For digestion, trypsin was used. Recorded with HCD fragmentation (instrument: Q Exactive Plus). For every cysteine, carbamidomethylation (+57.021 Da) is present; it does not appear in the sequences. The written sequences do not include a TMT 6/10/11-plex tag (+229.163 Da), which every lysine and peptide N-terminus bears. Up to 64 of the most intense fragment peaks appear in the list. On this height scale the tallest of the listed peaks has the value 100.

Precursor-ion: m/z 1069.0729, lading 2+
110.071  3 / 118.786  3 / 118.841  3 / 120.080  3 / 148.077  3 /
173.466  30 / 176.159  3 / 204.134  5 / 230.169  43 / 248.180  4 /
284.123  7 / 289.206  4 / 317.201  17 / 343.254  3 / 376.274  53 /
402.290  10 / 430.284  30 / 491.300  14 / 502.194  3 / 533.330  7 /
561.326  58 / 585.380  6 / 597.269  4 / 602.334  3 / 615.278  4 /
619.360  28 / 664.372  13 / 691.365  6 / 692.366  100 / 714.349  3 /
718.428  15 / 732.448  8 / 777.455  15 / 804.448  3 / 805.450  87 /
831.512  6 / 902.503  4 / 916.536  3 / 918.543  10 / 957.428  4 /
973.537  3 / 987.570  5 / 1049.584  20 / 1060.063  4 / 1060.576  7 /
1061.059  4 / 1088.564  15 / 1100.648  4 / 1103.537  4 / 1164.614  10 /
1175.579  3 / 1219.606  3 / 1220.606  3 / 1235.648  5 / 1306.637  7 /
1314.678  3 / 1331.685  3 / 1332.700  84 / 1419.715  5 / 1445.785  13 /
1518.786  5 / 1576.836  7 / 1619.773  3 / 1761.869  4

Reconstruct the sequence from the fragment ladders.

The precursor sits at m/z 1069.0729 with charge 2+, so the neutral mass is 2136.131 Da.

With water plus a proton (19.018) as the starting point, the y ladder from the C-terminus reads:
y1 376.274: +357.256 = K(+229.16)
y2 491.300: +115.026 = D
y3 619.360: +128.060 = Q
y4 718.428: +99.068 = V
y5 831.512: +113.084 = L/I
y6 918.543: +87.031 = S
y7 1049.584: +131.041 = M
y8 1164.614: +115.030 = D
y9 1235.648: +71.034 = A
y10 1332.700: +97.052 = P
y11 1445.785: +113.085 = L/I
y12 1576.836: +131.051 = M
Final y -> MH+: 560.30 = residues not identified by this step

b series, N-terminal end first, starting from the mass of a proton (1.007):
b1 317.201: +316.194 = S with the terminal +229.16
b2 430.284: +113.083 = L/I
b3 561.326: +131.042 = M
b4 692.366: +131.040 = M
b5 805.450: +113.084 = L/I
b6 902.503: +97.053 = P
b7 973.537: +71.034 = A
b8 1088.564: +115.027 = D
b9 1219.606: +131.042 = M
b10 1306.637: +87.031 = S
b11 1419.715: +113.078 = L/I
b12 1518.786: +99.071 = V
b14 1761.869: +243.083 = a gap that may be D + Q, or E + N, or G + W (this step gives no order)
MH+ minus water minus the last b ion: 357.26 = K(+229.16)

The peptide assignment is SLMMLPADMSLVQDK, for which the calculated mass is 2136.140 Da. Caveat: nothing in these steps tells L from I.

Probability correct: 99%
Fragment matches:
b4 692.366
b5 805.450
y10 1332.700
b3 561.326
y1 376.274
cleaved tag 230.169
b2 430.284
y3 619.360
y7 1049.584
b1 317.201
y4 718.428
b8 1088.564
a5 777.455
y2 491.300
y11 1445.785
a4 664.372
a2 402.290
y8 1164.614
y6 918.543
y12 1576.836
int(PAD) 284.123
a8 1060.576
b10 1306.637
a3 533.330
y5 831.512
b12 1518.786
b11 1419.715
y9 1235.648
precursor-H2O++ 1060.063
int(PADMSL) 615.278
b6 902.503
a1 289.206
b14 1761.869
y3-NH3 602.334
b9 iso1 1220.606
b7 973.537
y10-H2O 1314.678
b9 1219.606
int(PADMS) 502.194